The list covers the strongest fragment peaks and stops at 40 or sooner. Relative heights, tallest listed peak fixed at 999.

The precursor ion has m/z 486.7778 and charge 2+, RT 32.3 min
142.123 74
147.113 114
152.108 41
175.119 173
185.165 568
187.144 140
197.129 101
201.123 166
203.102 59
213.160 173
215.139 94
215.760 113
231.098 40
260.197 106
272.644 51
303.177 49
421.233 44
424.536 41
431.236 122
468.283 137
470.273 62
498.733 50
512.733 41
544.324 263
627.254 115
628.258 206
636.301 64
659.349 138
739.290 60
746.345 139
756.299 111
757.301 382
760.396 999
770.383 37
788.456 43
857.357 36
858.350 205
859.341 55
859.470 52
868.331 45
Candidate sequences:
* LVTDLQQR: 0.99
Modifications: none | Mass error: +1.1 ppm | Matched intensity: 50% | Cleavages seen: 7 of 7 | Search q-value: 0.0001 | Taxon: Bos taurus | Measured neutral mass: 971.541 Da | Residues the ladder does not order: none
What each peak is: 175.119 is y1, 185.165 is a2, 201.123 is int VT, 213.160 is b2, 303.177 is y2, 421.233 is y7-18^2+, 431.236 is y3, 544.324 is y4, 659.349 is y5, 760.396 is y6, 859.470 is y7

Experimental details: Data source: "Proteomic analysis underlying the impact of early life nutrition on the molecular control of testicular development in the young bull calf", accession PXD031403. Biological source: Bos taurus. The sample: material: testes parenchyma. Digestion protease: trypsin. Instrument and fragmentation method: Q Exactive, HCD.